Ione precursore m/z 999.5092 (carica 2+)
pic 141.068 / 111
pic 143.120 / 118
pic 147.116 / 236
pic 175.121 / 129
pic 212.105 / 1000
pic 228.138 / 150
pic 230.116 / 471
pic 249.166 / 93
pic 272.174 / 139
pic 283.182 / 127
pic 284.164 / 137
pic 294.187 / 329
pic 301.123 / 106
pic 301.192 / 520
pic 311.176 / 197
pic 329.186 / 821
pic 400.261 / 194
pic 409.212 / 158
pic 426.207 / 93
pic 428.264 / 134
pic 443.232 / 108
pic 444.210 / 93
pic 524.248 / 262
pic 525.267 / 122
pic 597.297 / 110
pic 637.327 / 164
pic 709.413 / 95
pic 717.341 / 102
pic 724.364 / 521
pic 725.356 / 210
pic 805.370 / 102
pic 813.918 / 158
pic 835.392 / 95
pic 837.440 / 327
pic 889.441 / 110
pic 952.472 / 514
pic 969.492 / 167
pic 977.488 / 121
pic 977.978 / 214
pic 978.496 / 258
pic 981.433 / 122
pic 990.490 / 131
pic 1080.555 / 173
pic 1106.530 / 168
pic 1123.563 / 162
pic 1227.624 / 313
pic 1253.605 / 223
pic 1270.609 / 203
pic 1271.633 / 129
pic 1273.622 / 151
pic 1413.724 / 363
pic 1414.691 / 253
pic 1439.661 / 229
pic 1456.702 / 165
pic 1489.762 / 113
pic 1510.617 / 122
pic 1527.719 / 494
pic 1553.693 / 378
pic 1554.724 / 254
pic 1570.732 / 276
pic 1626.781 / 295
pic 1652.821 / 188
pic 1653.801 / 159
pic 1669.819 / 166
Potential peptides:
  GTAVVNGEFK(+43.01)DLSLDDFK | 0.90
Modifications: carbamylation on K10; Formula: C88H136N22O31; Precursor error: +14.8 ppm; Matched intensity: 57%; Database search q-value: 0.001; Protein match: Thioredoxin-dependent peroxide reductase, mitochondrial (PRDX3, P30048); Protein positions: 74-91
Explained peaks:
b2-H2O: 141.07
y1: 147.12
b3-H2O: 212.11
b3: 230.12
y2: 294.19
a4: 301.19
b4-H2O: 311.18
b4: 329.19
y3: 409.21
y4: 524.25
b6-NH3: 525.27
y5: 637.33
y6: 724.36
y14++: 835.39
y7: 837.44
y8: 952.47
precursor-H2O++: 990.49
y9-NH3: 1106.53
y9: 1123.56
y10-NH3: 1253.61
y10: 1270.61
y12-NH3: 1439.66
y12: 1456.70
y13-NH3: 1553.69
y13: 1570.73
y14-NH3: 1652.82
y14: 1669.82

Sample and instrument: Taxon: Homo sapiens. Recorded for this sample: strain: HK-2; material: cells. Enzyme used for proteolysis: trypsin. Which instrument and fragmentation? Q Exactive and HCD.